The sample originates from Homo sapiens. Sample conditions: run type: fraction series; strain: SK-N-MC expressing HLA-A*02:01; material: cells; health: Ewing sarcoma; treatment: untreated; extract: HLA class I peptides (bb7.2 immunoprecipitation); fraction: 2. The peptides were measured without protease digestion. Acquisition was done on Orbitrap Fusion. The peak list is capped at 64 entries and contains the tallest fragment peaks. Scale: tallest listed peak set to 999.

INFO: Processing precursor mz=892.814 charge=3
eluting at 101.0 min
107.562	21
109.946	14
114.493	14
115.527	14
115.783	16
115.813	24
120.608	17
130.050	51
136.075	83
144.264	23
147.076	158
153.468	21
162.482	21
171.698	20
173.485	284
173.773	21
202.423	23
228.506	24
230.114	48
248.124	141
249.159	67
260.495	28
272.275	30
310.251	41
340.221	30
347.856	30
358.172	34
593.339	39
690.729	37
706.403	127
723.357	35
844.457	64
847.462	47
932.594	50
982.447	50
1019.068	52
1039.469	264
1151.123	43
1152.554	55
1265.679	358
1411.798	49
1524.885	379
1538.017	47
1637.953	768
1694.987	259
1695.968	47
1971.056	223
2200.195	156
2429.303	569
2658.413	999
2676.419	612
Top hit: YLTSQLPPLREIILGPSSAYTQTQ, 90%
Mods: none | Monoisotopic mass: 2675.4170 Da | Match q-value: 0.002 | Protein match: Endoplasmic reticulum membrane sensor NFE2L1 (NFE2L1, Q14494) | Order taken from the database: Y1-L6, P7-I12, P16-A19
Fragment annotation: y(1) = 147.076, y(2) = 248.124, y(9) = 982.447, y(10) = 1039.469, y(11) = 1152.554, y(18) = 1971.056, b(12) = 1411.798, b(12) 2+ = 706.403, b(13) = 1524.885, b(14) = 1637.953, b(15) = 1694.987, b(19) 2+ = 1019.068, b(20) = 2200.195, b(21) 2+ = 1151.123, b(22) = 2429.303, b(23) 2+ = 1265.679, y(1)-NH3 = 130.050, y(2)-H2O = 230.114, y(3)-H2O = 358.172, a(2) = 249.159, parent = 2676.419, internal PPLRE = 593.339, immonium Y = 136.075